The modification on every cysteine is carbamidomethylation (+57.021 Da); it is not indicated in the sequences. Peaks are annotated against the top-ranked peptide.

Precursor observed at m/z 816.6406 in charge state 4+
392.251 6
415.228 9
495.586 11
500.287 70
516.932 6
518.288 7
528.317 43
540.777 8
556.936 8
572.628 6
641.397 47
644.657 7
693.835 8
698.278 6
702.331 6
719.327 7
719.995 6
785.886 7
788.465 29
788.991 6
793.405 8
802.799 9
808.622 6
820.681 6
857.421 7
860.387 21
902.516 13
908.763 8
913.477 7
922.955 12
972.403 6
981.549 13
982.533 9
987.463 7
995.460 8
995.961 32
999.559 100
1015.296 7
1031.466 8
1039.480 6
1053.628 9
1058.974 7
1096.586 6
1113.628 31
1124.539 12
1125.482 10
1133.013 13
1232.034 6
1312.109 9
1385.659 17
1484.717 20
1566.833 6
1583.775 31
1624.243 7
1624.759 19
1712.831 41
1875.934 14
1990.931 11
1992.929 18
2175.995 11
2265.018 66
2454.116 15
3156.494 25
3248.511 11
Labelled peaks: y4+ (415.228) | y5+ +I (528.317) | y6+ +I (641.397) | y7+ +F (788.465) | y8+ +N (902.516) | y9+ +P (999.559) | y9++ (500.287) | b11+ (1385.659) | b12+ +V (1484.717) | b13+ +V (1583.775) | b14+ +E (1712.831) | b16+ +YD (1990.931) | b16++ (995.961) | b18+ +CN (2265.018) | b18++ (1133.013) | y9-NH3+ (982.533) | y10-NH3+ (1096.586) | y17-H2O++ (995.460) | b9-H2O+ (1124.539) | b16-NH3++ (987.463)
What it could be:
- EIRKEEYGHNEVVEYDCNPNFIINGPK [90%]
Modifications: only the fixed ones | Intensity explained: 58% | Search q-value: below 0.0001 | Taxon: Homo sapiens | Neutral mass: 3262.533 Da

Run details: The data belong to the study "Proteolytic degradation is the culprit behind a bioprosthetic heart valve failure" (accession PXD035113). Sampled organism(s): Homo sapiens. The proteins underwent trypsin digestion. Spectra from maXis.